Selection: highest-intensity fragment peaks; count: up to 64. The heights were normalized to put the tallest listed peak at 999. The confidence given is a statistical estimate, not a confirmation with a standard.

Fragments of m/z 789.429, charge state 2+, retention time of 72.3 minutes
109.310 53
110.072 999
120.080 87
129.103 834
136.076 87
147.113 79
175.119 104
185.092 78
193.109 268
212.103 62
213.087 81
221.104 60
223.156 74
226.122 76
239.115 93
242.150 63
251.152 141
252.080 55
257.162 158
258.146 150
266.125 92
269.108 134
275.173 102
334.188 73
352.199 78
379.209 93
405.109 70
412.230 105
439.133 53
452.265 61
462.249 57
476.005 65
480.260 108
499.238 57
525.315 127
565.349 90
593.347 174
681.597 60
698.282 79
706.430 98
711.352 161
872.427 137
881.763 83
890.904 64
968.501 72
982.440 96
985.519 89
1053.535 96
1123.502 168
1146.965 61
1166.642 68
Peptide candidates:
#1 AGLTHIITMDLHQK 50%
#2 AGLTHLITMDLHQK 50%
The sequence fits with Ile and with Leu.
Annotation, assuming the first:
109.310 53 unknown
110.072 999 immonium H
120.080 87 unknown
129.103 834 y1-H2O
136.076 87 unknown
147.113 79 y1
175.119 104 unknown
185.092 78 unknown
193.109 268 unknown
212.103 62 unknown
213.087 81 unknown
221.104 60 unknown
223.156 74 unknown
226.122 76 unknown
239.115 93 unknown
242.150 63 b3
251.152 141 unknown
252.080 55 unknown
257.162 158 y2-H2O
258.146 150 y2-NH3
266.125 92 unknown
269.108 134 unknown
275.173 102 y2
334.188 73 LTH-H2O internal
352.199 78 LTH internal
379.209 93 LHQ internal
405.109 70 unknown
412.230 105 y3
439.133 53 unknown
452.265 61 a5
462.249 57 b5-H2O
476.005 65 unknown
480.260 108 b5
499.238 57 unknown
525.315 127 y4
565.349 90 a6
593.347 174 b6
681.597 60 unknown
698.282 79 unknown
706.430 98 b7
711.352 161 unknown
872.427 137 y7
881.763 83 unknown
890.904 64 unknown
968.501 72 y8-NH3
982.440 96 unknown
985.519 89 y8
1053.535 96 b10
1123.502 168 unknown
1146.965 61 unknown
1166.642 68 b11

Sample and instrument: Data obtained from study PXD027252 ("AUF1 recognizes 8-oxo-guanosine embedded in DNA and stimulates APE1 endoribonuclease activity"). The sample was taken from Homo sapiens. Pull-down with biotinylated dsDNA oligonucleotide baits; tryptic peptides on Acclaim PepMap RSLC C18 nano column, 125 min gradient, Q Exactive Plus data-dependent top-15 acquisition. Digestion protease: trypsin. Dissociation method: HCD.